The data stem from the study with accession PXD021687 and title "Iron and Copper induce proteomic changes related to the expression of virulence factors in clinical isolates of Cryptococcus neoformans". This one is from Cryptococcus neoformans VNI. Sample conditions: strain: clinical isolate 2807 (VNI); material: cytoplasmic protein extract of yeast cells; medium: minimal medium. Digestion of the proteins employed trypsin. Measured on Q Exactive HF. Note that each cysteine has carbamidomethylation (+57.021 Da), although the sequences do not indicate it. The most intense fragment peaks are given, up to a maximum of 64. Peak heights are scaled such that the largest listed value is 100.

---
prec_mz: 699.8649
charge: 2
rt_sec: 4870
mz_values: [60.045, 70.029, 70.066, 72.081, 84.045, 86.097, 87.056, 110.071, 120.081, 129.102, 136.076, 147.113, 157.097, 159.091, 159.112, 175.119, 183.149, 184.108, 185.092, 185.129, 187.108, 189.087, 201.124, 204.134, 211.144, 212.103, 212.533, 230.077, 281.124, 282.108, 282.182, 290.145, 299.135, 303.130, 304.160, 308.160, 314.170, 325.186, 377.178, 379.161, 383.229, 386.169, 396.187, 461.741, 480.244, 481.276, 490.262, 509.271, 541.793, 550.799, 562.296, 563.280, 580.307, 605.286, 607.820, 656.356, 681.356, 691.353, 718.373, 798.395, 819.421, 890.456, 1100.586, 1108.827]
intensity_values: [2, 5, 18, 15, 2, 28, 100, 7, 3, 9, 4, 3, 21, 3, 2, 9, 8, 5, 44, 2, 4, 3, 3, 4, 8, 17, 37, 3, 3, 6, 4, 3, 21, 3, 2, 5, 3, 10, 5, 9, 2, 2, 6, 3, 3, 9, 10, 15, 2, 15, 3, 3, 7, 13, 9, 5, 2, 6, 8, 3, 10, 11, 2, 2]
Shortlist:
- SPNPIATIDLSDR (0.99)
Modifications: none
Elemental formula: C59H99N17O22
Calculated mass: 1397.7151 Da
Matched intensity: 77%
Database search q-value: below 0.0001
Organism: Cryptococcus neoformans
Observed mass: 1397.715 Da
Stretches of unproven order: S1-P2
Annotated peaks:
  175.12 y1
  290.15 y2
  377.18 y3
  490.26 y4
  605.29 y5
  718.37 y6
  819.42 y7
  890.46 y8
  1100.59 y10
  550.80 y10^2
  607.82 y11^2
  185.09 b2
  299.14 b3
  396.19 b4
  509.27 b5
  580.31 b6
  681.36 b7
  541.79 y10-H2O^2
  281.12 b3-H2O
  282.11 b3-NH3
  379.16 b4-NH3
  562.30 b6-H2O
  563.28 b6-NH3
  60.05 a1
  157.10 a2
  481.28 a5
  691.35 precursor-NH3^2
  183.15 int(PI-CO)
  184.11 int(PN-CO)
  185.13 int(IA)
  201.12 int(LS)
  211.14 int(PI)
  212.10 int(PN)
  282.18 int(PIA)
  325.19 int(NPI)
  383.23 int(PIAT)
  70.07 P immonium
  86.10 L/I immonium
  87.06 N immonium